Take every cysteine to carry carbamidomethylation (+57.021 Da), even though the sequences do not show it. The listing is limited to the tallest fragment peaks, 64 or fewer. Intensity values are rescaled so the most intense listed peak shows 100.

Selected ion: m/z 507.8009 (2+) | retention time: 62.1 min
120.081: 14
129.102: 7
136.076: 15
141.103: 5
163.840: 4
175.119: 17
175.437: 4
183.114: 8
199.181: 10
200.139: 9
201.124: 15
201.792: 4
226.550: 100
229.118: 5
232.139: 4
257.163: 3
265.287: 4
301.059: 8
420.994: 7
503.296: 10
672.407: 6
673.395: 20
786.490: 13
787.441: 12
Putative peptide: EVLGLASLGR
Conf.: secure
Molecular formula: C44H79N13O14
Mass error: +0.3 ppm
Matched intensity: 28%
Backbone bonds with an ion: 5 of 9
Observed mass: 1013.587 Da
Stretches of unproven order: E1-V2, G4-L5, A6-L8
Marked peaks:
175.119,y1
201.124,a2
229.118,b2
232.139,y2
503.296,y5
673.395,y7
786.490,y8

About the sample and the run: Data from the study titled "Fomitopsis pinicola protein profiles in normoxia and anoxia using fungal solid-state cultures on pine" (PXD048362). In terms of species, the sample is from Fomitopsis pinicola. The proteins underwent trypsin digestion. Run on Orbitrap Exploris 480.